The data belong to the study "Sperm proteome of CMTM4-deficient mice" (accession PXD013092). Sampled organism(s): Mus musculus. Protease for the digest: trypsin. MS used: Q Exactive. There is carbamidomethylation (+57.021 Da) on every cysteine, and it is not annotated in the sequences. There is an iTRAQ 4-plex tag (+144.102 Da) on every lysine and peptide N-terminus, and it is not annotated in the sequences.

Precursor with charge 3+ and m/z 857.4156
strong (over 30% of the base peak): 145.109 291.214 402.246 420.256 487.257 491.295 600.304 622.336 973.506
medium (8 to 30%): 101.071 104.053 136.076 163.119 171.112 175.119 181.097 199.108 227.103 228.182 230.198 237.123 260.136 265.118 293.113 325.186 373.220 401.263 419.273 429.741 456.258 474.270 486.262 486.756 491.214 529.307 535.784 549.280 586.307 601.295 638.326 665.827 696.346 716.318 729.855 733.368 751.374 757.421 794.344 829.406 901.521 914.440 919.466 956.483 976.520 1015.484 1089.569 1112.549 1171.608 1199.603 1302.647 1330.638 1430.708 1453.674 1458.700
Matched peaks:
y1+	291.214
y2+	420.256
y3+	491.295
y4+	622.336
y5+	751.374
y6+	914.440
y7+	1015.484
y8+	1112.549
b2+	373.220
b3+	474.270
b6++	429.741
b7+	973.506
b7++	487.257
b8++	535.784
b9+	1199.603
b9++	600.304
b10+	1330.638
b10++	665.827
b11+	1458.700
b11++	729.855
y2-H2O+	402.246
y5-H2O+	733.368
b3-H2O+	456.258
b7-NH3+	956.483
a1+	230.198
a9+	1171.608
a10+	1302.647
a11+	1430.708
internal PT-CO	171.112
internal PT-H2O	181.097
internal PT	199.108
internal PE	227.103
internal TY-CO	237.123
internal TY	265.118
internal YE	293.113
internal PTYE	491.214
imm Q	101.071
imm M	104.053
imm Y	136.076
tag ion	145.109
Best candidate: LDTLRDDPEMQPTYEMAEK (prob. 0.99)
Mods: only the fixed ones | Chemical formula: C104[13C]6H176N26[15N]2O38S2 | Theoretical neutral mass: 2569.2284 Da | Error: -1.3 ppm | Explained intensity: 75% | Bond coverage: 15 of 18 | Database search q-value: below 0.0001 | Neutral mass: 2569.225 Da | Residues whose order the peaks leave open: L1-D2, L4-D6